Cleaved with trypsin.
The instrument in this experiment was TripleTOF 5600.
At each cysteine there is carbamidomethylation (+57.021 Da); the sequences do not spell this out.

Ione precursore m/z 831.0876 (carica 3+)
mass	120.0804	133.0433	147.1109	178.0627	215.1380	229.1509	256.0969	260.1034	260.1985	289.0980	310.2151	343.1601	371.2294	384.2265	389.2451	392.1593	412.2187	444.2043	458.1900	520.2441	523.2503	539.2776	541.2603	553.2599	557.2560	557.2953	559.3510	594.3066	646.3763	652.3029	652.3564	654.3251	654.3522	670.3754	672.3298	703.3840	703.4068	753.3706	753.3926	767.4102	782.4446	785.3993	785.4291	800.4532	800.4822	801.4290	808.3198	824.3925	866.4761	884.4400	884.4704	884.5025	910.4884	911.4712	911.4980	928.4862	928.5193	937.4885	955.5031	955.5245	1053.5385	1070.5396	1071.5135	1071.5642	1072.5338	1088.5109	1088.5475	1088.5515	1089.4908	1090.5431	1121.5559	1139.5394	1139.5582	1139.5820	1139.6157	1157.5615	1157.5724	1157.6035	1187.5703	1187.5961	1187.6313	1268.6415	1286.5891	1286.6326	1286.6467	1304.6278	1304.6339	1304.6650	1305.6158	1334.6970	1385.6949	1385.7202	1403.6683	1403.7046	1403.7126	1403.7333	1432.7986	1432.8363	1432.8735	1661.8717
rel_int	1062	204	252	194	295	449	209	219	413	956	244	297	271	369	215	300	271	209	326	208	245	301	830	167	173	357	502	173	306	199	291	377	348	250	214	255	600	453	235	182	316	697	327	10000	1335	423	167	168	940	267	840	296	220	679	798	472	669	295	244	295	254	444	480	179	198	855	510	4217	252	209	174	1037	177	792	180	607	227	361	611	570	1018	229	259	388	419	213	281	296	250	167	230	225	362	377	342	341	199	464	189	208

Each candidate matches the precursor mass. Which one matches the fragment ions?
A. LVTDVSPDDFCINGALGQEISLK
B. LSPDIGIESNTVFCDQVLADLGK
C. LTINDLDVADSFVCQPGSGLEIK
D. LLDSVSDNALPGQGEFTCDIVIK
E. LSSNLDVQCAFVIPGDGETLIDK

LTINDLDVADSFVCQPGSGLEIK, option C.

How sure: near certain, 99%
Fragment ions:
- y8, 800.4532
- imm(F), 120.0804
- int(CQ), 289.0980
- b8-18, 866.4761
- b8, 884.4704
- int(PGSGLE), 541.2603
- b7, 785.3993
- y9-17, 911.4712
- y9, 928.5193
- y7, 703.4068
- y11, 1187.5961
- y10, 1088.5475
- y5, 559.3510
- y10-17, 1071.5135
- b10, 1070.5396
- y2, 260.1985
- b12-18, 1286.6326
- b13, 1403.7046
- b5, 557.2953
- int(NDLD), 458.1900
- y8-18, 782.4446
- y6, 646.3763
- b5-18, 539.2776
- int(IND), 343.1601
- b2, 215.1380
- b9-18, 937.4885
- b6-18, 652.3564
- b12, 1304.6339
- y3-18, 371.2294
- int(PGSGL), 412.2187
- y1, 147.1109
- b6, 670.3754
- b3-18, 310.2151
- b9, 955.5031
- b13-18, 1385.6949
- b11, 1157.5724
- y9-18, 910.4884
- y3, 389.2451
- imm(C(cam)), 133.0433
- b11-18, 1139.5582
- y11(2+), 594.3066
- y12, 1334.6970